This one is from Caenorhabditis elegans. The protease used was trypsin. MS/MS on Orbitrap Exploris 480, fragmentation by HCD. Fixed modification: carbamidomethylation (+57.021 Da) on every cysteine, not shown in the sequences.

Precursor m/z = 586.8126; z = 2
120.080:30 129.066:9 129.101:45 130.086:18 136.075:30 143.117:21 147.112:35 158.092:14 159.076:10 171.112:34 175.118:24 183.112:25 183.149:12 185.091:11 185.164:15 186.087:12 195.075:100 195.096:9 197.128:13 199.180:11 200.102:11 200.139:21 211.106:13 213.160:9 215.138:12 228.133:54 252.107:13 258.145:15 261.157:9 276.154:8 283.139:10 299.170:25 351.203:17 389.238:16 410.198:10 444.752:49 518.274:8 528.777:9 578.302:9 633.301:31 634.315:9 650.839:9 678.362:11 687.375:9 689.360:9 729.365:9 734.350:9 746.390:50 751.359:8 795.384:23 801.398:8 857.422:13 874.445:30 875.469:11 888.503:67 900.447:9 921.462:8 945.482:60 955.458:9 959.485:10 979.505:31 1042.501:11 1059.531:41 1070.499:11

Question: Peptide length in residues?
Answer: Number of residues: 10.

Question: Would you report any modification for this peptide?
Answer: No, none.

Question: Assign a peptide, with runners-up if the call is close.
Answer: INAQIDELEK
Match confidence: very high, 99%

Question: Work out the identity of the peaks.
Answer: y_8 945.482; b_2 228.133; y_6 746.390; y_1-H2O 129.101; y_9 1059.531; y_1 147.112; y_5 633.301; y_7 874.445; b_3 299.170; a_2 200.139; y_1-NH3 130.086; y_3 389.238; y_2-H2O 258.145; b_2-NH3 211.106; y_7-NH3 857.422; y_9-NH3 1042.501; b_4-NH3 410.198; y_6-NH3 729.365; prec-NH3 2+ 578.302; y_2 276.154; y_4 518.274

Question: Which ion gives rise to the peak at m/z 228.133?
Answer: The peak at m/z 228.133 is b_2: the first 2 residues (IN), charge 1+.